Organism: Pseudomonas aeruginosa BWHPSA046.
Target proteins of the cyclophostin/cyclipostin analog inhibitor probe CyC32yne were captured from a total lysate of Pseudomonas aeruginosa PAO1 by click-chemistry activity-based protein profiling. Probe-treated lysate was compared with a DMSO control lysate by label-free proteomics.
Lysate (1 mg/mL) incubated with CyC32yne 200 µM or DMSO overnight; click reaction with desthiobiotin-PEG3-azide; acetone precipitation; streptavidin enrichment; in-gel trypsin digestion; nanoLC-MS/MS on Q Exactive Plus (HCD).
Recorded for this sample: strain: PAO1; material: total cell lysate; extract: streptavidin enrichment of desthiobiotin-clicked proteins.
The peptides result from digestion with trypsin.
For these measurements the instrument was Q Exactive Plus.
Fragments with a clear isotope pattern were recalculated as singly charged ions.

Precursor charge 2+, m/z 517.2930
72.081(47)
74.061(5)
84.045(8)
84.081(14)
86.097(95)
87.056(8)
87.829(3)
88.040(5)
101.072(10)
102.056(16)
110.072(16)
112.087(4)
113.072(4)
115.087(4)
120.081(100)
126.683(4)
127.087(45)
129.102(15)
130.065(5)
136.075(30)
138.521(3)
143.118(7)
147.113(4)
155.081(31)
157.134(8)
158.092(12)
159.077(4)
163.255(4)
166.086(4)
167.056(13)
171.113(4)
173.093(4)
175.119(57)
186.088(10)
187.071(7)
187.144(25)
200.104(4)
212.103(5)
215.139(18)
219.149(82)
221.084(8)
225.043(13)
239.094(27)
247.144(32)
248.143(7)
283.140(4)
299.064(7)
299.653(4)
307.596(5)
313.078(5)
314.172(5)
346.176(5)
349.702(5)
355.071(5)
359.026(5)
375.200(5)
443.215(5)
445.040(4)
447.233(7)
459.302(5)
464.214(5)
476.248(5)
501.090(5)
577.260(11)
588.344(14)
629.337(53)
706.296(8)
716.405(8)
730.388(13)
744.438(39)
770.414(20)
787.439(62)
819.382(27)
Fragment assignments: 72.08 imm(V) | 84.05 imm(E-H2O) | 86.10 imm(L/I) | 101.07 imm(Q) | 102.06 imm(E) | 112.09 imm(R-NH3) | 120.08 imm(F) | 143.12 int VA-CO | 158.09 y1-NH3 | 171.11 int VA | 175.12 y1 | 200.10 int AQ | 219.15 a2 | 247.14 b2 | 349.70 y5-H2O(2+) | 459.30 y3 | 588.34 y4 | 716.41 y5 | 770.41 y6-NH3 | 787.44 y6
Possible peptides: {"FVAQELK[Carbamyl]R": "90%"}
Modified residues: carbamylation on K7; Theoretical neutral mass: 1032.5716 Da; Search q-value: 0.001; Neutral mass: 1032.571 Da; Order not shown by the fragments: F1-V2, L6-K7